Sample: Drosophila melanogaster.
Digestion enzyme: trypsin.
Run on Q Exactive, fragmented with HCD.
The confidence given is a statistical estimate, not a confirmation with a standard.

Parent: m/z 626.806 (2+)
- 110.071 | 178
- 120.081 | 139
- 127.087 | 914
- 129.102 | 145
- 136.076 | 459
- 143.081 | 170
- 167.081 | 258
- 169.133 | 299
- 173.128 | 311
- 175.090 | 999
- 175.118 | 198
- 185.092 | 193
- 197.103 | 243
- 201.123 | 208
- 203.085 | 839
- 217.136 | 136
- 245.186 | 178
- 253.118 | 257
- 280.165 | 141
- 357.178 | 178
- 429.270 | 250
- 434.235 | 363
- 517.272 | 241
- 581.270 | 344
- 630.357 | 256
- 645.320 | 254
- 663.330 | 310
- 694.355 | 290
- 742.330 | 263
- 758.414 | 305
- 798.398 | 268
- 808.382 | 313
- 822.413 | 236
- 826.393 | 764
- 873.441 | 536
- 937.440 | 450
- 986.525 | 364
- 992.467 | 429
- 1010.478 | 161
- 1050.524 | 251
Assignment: AMLDQLM(ox)GTTR - secure
Modifications: oxidation on M7; Intensity explained: 45%; Cleavages seen: 7 of 10; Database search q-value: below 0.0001; Protein's organism: Drosophila melanogaster; Stretches of unproven order: A1-M2, G8-T10
Peak annotations:
- 110.071 | 178 <?>
- 120.081 | 139 <?>
- 127.087 | 914 <?>
- 129.102 | 145 <?>
- 136.076 | 459 <?>
- 143.081 | 170 <?>
- 167.081 | 258 <?>
- 169.133 | 299 <?>
- 173.128 | 311 <?>
- 175.090 | 999 <a2>
- 175.118 | 198 <y1>
- 185.092 | 193 <?>
- 197.103 | 243 <?>
- 201.123 | 208 <?>
- 203.085 | 839 <b2>
- 217.136 | 136 <?>
- 245.186 | 178 <?>
- 253.118 | 257 <?>
- 280.165 | 141 <?>
- 357.178 | 178 <internal-LDQ>
- 429.270 | 250 <?>
- 434.235 | 363 <y4>
- 517.272 | 241 <y5-CH4SO>
- 581.270 | 344 <y5>
- 630.357 | 256 <y6-CH4SO>
- 645.320 | 254 <?>
- 663.330 | 310 <?>
- 694.355 | 290 <y6>
- 742.330 | 263 <?>
- 758.414 | 305 <y7-CH4SO>
- 798.398 | 268 <?>
- 808.382 | 313 <?>
- 822.413 | 236 <y7>
- 826.393 | 764 <?>
- 873.441 | 536 <y8-CH4SO>
- 937.440 | 450 <y8>
- 986.525 | 364 <y9-CH4SO>
- 992.467 | 429 <?>
- 1010.478 | 161 <?>
- 1050.524 | 251 <y9>